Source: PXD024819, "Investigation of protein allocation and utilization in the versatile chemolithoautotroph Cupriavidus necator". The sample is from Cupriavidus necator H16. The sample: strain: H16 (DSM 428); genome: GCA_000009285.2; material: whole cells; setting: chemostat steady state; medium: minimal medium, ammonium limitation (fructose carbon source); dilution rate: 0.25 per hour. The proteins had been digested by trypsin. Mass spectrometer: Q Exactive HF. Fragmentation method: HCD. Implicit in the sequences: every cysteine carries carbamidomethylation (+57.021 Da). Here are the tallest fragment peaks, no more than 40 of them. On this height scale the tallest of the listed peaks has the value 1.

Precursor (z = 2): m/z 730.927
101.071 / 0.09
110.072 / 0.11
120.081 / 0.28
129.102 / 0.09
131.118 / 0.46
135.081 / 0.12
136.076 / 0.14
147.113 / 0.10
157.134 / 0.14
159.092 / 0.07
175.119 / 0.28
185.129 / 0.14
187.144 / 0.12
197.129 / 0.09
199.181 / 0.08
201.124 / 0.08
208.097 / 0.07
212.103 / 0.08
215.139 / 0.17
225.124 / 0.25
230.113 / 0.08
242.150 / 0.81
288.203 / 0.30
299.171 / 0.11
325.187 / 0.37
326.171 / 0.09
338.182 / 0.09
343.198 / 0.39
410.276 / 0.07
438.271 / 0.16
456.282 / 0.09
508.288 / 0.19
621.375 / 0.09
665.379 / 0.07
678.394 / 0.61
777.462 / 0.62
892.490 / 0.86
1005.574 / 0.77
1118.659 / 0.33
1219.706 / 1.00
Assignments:
m/z 175.119: y(1)+
m/z 288.203: y(2)+
m/z 508.288: y(4)+
m/z 621.375: y(5)+
m/z 678.394: y(6)+
m/z 777.462: y(7)+
m/z 892.490: y(8)+
m/z 1005.574: y(9)+
m/z 1118.659: y(10)+
m/z 1219.706: y(11)+
m/z 242.150: b(2)+
m/z 343.198: b(3)+
m/z 456.282: b(4)+
m/z 665.379: y(12)-H2O++
m/z 225.124: b(2)-NH3+
m/z 325.187: b(3)-H2O+
m/z 326.171: b(3)-NH3+
m/z 438.271: b(4)-H2O+
m/z 187.144: int. TL-CO
m/z 197.129: int. TL-H2O
m/z 212.103: int. QT-H2O
m/z 215.139: int. TL
m/z 230.113: int. QT
m/z 101.071: immonium Q
m/z 136.076: immonium Y
First choice: LQTLLDVGLGYIR
Confidence: almost certain
Elemental formula: C67H113N17O19
Monoisotopic mass: 1459.8399 Da
Intensity explained: 80%
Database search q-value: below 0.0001
Protein: UvrABC system protein A (uvrA1, Q0KEM1)
Measured neutral mass: 1459.839 Da
Order not fixed by the main ion series: L1-Q2, G10-Y11